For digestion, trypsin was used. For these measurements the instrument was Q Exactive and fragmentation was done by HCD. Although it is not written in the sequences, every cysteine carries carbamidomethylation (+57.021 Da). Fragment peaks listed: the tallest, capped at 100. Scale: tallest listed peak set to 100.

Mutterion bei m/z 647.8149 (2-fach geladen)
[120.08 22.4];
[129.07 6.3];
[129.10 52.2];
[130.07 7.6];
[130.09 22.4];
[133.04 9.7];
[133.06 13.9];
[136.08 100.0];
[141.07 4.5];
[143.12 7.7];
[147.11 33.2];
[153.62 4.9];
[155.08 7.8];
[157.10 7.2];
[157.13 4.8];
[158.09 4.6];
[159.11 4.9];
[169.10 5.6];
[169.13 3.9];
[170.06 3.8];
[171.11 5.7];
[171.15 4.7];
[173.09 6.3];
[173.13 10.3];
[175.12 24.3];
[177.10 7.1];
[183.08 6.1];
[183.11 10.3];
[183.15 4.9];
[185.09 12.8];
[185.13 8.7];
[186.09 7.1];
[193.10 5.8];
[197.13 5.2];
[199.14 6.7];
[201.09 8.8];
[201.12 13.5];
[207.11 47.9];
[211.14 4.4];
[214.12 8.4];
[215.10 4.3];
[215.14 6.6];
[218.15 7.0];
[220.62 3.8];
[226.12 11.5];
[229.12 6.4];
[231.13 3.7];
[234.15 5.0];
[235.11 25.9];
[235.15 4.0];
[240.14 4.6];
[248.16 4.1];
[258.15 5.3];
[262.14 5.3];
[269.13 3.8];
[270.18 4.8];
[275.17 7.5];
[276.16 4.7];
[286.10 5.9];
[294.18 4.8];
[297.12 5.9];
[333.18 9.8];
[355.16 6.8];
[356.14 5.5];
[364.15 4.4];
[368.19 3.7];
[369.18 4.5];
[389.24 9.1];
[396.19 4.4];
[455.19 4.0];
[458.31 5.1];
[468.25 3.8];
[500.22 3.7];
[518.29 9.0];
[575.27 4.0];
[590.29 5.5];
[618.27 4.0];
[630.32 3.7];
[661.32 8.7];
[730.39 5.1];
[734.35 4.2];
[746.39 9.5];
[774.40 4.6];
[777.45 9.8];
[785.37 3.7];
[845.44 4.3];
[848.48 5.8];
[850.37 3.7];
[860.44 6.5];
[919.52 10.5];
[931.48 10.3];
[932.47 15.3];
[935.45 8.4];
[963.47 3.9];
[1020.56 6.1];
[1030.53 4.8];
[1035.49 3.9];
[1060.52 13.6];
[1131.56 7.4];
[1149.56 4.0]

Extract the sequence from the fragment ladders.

The precursor is at m/z 647.8149, its charge is 2+, and its neutral mass is 1293.615 Da.

y ions, from the C-terminus, starting at water plus a proton (19.018):
y1 147.11: +128.09 = K
y2 276.16: +129.05 = E
y3 389.24: +113.08 = L/I
y4 518.29: +129.05 = E
y6 746.39: +228.10 = a gap that fits D + L/I, or E + V, or M + P, or N + N (order open)
y7 860.44: +114.05 = N
y8 931.48: +71.04 = A
y9 1060.52: +129.04 = E
y10 1131.56: +71.04 = A
Last y ion to whole peptide (MH+): 163.06 = Y

b series | from N-terminus | start H+ (1.007):
b2 235.11: +234.10 = a gap that fits A + Y, or F + S, or H + P (order open)
b3 364.15: +129.04 = E

Putting the steps together: YAEAN(228.10 Da)ELEK. This is not a full sequence. I and L are not distinguished.

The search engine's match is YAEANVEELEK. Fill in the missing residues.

Gap 228.10 -> VE (228.111)
Calculated mass 1293.609 Da; observed 1293.615 Da.

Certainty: very high
Matched peaks:
* 129.10 = y1-H2O
* 130.09 = y1-NH3
* 136.08 = imm. Y
* 147.11 = y1
* 207.11 = a2
* 235.11 = b2
* 258.15 = y2-H2O
* 276.16 = y2
* 364.15 = b3
* 389.24 = y3
* 518.29 = y4
* 746.39 = y6
* 860.44 = y7
* 931.48 = y8
* 1060.52 = y9
* 1131.56 = y10